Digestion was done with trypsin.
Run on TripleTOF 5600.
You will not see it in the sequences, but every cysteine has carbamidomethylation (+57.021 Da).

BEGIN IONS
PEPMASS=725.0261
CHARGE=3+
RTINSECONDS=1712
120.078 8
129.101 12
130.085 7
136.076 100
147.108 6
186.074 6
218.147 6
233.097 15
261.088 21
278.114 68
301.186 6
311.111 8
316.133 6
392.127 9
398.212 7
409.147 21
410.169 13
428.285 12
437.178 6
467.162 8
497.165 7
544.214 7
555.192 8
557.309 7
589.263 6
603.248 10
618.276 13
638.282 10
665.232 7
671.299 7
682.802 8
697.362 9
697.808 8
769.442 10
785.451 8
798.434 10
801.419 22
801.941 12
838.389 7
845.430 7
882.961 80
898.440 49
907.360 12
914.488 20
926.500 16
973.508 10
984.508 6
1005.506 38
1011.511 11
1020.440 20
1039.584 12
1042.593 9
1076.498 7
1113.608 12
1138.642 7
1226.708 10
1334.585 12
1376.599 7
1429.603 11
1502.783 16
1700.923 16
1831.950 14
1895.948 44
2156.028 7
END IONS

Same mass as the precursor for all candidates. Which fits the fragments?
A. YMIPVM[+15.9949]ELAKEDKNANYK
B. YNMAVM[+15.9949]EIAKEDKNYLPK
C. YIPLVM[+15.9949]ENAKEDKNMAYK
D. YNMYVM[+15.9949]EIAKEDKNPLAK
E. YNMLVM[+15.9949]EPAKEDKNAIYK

D; YNMYVM[+15.9949]EIAKEDKNPLAK. Matches (b and y ions) = 1 for A, 5 for B, 1 for C, 16 for D and 5 for E.

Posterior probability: 99%
Fragment matches:
129.101 y1-H2O
130.085 y1-NH3
136.076 Y immonium
218.147 y2
261.088 b2-NH3
278.114 b2
392.127 b3-NH3
409.147 b3
428.285 y4
555.192 b4-NH3
557.309 y10 2+
671.299 b5
785.451 y7
801.419 y14 2+
882.961 y15 2+
914.488 y8
973.508 y17-CH4SO 2+
1005.506 y17 2+
1042.593 y9
1113.608 y10
1226.708 y11
1502.783 y13
1700.923 y15-CH4SO
1831.950 y16-CH4SO
1895.948 y16